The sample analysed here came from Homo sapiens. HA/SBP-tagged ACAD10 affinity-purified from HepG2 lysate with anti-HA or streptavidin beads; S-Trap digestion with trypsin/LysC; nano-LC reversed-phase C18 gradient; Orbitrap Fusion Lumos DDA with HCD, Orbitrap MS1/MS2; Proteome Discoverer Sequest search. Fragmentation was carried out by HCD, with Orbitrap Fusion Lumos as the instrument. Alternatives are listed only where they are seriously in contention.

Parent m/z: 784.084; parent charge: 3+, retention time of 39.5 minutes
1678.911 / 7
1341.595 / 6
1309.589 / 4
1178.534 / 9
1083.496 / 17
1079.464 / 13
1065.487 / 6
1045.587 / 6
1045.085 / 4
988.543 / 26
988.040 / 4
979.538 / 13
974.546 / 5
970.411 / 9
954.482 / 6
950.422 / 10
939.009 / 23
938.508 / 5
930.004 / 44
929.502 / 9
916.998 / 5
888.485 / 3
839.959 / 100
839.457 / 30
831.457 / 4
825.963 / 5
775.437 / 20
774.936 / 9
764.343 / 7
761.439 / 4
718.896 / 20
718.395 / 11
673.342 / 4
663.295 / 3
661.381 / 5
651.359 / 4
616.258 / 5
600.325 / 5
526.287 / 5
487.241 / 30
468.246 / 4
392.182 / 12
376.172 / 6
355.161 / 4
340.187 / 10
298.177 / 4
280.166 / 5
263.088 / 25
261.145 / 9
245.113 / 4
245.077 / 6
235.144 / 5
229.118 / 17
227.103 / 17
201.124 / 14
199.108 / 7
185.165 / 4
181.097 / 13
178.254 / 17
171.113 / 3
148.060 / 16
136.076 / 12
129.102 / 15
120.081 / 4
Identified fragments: 148.060: y1 | 263.088: y2 | 376.172: y3 | 673.342: y6 | 651.359: b7 | 718.395: b14(2+) | 774.936: b15(2+) | 839.457: b16(2+) | 938.508: b18(2+) | 988.040: b19(2+) | 245.077: y2-18 | 929.502: b18-18(2+) | 979.538: b19-17(2+) | 280.166: int PTV-18 | 298.177: int PTV | 340.187: int LEP | 526.287: int PTVID | 120.081: imm F
Peptide call: TGAGKHVPRAVFVDLEPTVIDE (confidence 90%)
PTMs: none | Molecular formula: C105H168N28O33 | Calculated monoisotopic mass: 2349.2329 Da | Intensity explained: 23% | Bond coverage: 8 of 21 | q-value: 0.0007 | Order not fixed by the main ion series: T1-V7, P8-D14, P17-T18